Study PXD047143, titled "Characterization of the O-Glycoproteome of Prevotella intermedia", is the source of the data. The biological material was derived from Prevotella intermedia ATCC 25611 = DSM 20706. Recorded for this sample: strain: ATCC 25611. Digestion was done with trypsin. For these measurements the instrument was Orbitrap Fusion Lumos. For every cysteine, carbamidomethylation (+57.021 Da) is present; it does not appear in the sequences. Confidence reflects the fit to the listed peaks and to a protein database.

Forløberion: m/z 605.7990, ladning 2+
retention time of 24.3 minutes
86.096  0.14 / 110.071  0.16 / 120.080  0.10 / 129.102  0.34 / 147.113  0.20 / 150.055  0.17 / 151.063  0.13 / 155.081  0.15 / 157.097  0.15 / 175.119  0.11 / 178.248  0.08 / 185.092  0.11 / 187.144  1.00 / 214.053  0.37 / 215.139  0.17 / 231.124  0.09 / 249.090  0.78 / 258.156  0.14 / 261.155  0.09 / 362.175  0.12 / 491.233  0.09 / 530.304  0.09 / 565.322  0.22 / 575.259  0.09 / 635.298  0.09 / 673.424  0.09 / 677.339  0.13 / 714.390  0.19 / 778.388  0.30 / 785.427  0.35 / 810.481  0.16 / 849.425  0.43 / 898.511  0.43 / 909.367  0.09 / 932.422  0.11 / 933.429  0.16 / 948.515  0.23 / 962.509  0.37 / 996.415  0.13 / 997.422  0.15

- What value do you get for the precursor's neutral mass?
  Multiplying (m/z − 1.00728) by 2 gives a neutral mass of 1209.583 Da.

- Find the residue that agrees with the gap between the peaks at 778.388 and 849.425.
  The residue mass of alanine (A) is 71.037, which matches the gap of 71.037.

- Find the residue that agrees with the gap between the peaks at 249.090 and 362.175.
  Taking the difference yields 113.085, in agreement with leucine or isoleucine (L/I), residue mass 113.084.

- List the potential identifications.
  TM[Oxidation]IATM[Oxidation]LNQR 0.99

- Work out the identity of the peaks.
  86.10 imm. L/I, 175.12 y1, 185.09 b2-CH4SO, 249.09 b2, 362.18 b3, 530.30 y4, 677.34 y5, 714.39 y6-CH4SO, 778.39 y6, 785.43 y7-CH4SO, 849.43 y7, 898.51 y8-CH4SO, 962.51 y8

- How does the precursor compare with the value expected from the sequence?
  A theoretical m/z of 605.7996 puts the error at -0.9 ppm.